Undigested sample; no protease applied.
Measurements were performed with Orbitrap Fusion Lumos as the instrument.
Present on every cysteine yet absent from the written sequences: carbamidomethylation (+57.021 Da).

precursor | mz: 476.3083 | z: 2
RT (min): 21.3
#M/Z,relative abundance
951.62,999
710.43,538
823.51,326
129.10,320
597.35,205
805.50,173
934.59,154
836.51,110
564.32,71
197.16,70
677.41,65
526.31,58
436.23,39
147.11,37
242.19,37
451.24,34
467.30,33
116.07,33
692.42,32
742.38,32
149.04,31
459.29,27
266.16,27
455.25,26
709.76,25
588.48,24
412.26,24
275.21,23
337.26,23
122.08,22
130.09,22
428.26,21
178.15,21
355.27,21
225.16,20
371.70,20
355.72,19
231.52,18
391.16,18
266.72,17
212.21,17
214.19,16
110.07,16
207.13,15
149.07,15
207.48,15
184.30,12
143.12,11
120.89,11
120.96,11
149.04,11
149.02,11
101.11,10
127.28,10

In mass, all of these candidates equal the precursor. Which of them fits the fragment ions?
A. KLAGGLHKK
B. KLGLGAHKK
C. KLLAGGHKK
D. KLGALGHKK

Final answer: C, KLLAGGHKK. Matching the b and y ions to the spectrum gives 9 for A, 9 for B, 12 for C and 9 for D.

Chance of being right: 99%
Peaks accounted for:
101.11,a1
110.07,imm H
129.10,y1-H2O
130.09,y1-NH3
147.11,y1
214.19,a2
225.16,b2-NH3
242.19,b2
266.16,internal-HK
275.21,y2
337.26,b3-H2O
355.27,b3
355.72,y7^2
412.26,y3
467.30,parent-H2O^2
526.31,y5
597.35,y6
677.41,b7
710.43,y7
805.50,b8
823.51,y8